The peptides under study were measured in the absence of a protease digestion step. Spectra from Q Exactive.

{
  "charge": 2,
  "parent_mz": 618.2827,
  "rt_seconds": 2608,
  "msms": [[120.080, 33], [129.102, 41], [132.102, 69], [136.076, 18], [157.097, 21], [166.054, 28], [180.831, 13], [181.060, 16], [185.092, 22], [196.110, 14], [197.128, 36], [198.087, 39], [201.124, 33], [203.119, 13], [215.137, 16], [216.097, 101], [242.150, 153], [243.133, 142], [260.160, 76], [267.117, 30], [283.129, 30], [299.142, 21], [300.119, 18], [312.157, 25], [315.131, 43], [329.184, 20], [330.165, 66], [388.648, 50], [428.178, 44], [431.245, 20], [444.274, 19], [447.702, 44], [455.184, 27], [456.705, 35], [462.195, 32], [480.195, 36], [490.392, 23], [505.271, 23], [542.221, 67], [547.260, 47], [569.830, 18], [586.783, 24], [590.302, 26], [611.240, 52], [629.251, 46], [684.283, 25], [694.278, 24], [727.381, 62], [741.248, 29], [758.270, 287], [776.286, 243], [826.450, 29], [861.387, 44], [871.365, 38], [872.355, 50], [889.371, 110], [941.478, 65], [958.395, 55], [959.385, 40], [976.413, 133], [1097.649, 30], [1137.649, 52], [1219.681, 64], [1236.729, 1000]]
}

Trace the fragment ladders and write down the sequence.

The uncharged mass of the precursor at m/z 618.2827 (2+) is 1234.551 Da.

b series (read from the N-terminus; start 1.007, a proton):
b2 185.092: +184.085 = maybe P + S; order not shown
b3 300.119: +115.027 = D
b4 428.178: +128.059 = Q
b5 542.221: +114.043 = N
b6 629.251: +87.030 = S
b7 776.286: +147.035 = M(+15.99)
b8 889.371: +113.085 = L/I
b9 976.413: +87.042 = S
From: last b ion; to: whole peptide (MH+ - H2O); difference: 241.13 = maybe L/I + Q; order not shown

So far the sequence reads <184.085>DQNSM[+15.9949]LS<241.13>, with masses in place of the unread parts. L = Leu or Ile.

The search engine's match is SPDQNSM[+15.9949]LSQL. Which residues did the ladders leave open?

- SP: calculated 184.085, observed 184.085
- QL: calculated 241.143, observed 241.13
Whole peptide: calculated 1234.550 Da, measured 1234.551.

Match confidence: high, 98%
What each peak is: 758.270 b_7-H2O+; 776.286 b_7+; 242.150 y_2-H2O+; 243.133 y_2-NH3+; 976.413 b_9+; 889.371 b_8+; 260.160 y_2+; 132.102 y_1+; 542.221 b_5+; 330.165 y_3-NH3+; 958.395 b_9-H2O+; 611.240 b_6-H2O+; 872.355 b_8-NH3+; 629.251 b_6+; 428.178 b_4+; 959.385 b_9-NH3+; 871.365 b_8-H2O+; 185.092 b_2+; 157.097 a_2+; 329.184 y_3-H2O+; 300.119 b_3+